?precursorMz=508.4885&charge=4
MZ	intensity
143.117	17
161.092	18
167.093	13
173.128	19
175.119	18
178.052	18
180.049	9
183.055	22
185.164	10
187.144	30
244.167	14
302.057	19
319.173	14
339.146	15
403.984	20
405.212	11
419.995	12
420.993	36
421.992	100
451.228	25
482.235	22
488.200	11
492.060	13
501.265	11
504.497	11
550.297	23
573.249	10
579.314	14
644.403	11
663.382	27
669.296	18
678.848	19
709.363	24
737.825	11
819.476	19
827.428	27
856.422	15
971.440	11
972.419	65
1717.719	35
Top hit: VTLDAGHGDH[Carbamidomethyl]DFGAVYSGR
Certainty: 30%
Also possible: VTLDAGHGD[Carbamidomethyl]HDFGAVYSGR (confidence 30%); VTLDAGHGDHD[Carbamidomethyl]FGAVYSGR (confidence 5%); other (confidence 35%)
The peaks do not settle the modification site.
Precursor neutral mass: 2029.925 Da
Assignments for the leading candidate: 173.128 -> a2 | 175.119 -> y1 | 319.173 -> y3 | 482.235 -> y4 | 573.249 -> y16 3+ | 669.296 -> y12 2+ | 709.363 -> y7 | 737.825 -> y13 2+ | 856.422 -> y8 | 1717.719 -> y16

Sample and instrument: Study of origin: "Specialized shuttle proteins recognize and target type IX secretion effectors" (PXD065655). The sample was sourced from Flavobacterium johnsoniae. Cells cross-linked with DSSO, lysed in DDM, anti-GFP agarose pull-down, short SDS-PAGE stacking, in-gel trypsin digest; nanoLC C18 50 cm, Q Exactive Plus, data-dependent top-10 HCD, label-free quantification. Protease: trypsin. The instrument used was Q Exactive Plus. Charge deconvolution was applied to those fragments whose charge was readable.